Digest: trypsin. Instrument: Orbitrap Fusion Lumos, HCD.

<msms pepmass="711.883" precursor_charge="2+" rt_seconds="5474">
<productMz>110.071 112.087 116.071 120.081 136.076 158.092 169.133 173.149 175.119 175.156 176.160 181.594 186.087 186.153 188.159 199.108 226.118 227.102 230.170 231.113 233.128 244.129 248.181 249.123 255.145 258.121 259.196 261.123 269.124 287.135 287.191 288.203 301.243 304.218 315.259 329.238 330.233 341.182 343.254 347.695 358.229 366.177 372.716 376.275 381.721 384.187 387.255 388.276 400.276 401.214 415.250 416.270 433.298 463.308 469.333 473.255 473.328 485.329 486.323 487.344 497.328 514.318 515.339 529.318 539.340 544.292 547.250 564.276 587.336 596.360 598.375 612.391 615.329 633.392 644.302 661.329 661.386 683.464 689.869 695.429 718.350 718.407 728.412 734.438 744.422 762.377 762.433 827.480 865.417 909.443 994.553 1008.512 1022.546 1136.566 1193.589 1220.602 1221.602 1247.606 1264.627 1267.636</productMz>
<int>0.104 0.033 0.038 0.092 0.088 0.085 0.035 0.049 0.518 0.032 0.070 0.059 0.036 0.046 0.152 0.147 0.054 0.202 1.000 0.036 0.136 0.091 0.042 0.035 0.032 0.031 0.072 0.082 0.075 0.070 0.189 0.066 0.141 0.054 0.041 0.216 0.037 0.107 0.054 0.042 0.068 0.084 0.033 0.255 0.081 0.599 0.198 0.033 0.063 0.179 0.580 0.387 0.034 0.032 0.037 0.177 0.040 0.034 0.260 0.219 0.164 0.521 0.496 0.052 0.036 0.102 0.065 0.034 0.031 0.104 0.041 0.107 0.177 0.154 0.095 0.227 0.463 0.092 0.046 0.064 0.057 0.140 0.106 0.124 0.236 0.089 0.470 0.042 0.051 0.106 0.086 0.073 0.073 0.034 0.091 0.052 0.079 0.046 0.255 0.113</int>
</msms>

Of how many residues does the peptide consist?
The peptide is 10 residues long.

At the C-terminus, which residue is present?
Arginine, written R.

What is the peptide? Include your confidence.
[TMT6plex]-GQVFTPYPER - very high

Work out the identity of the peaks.
175.119 -> y(1); 401.214 -> y(3); 564.276 -> y(4); 661.329 -> y(5); 762.377 -> y(6); 909.443 -> y(7); 1008.512 -> y(8); 1136.566 -> y(9); 287.191 -> b(1); 415.250 -> b(2); 514.318 -> b(3); 661.386 -> b(4); 762.433 -> b(5); 1022.546 -> b(7); 158.092 -> y(1)-NH3; 287.135 -> y(2)-NH3; 384.187 -> y(3)-NH3; 547.250 -> y(4)-NH3; 644.302 -> y(5)-NH3; 744.422 -> b(5)-H2O; 259.196 -> a(1); 387.255 -> a(2); 486.323 -> a(3); 633.392 -> a(4); 734.438 -> a(5); 994.553 -> a(7); 199.108 -> int TP; 227.102 -> int PE; 231.113 -> int FT-H2O; 233.128 -> int PY-CO; 249.123 -> int FT; 261.123 -> int PY; 112.087 -> immonium R-NH3; 120.081 -> immonium F; 136.076 -> immonium Y; 230.170 -> tag ion

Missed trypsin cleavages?
It has none.

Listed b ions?
b1, b2, b3, b4, b5 and b7.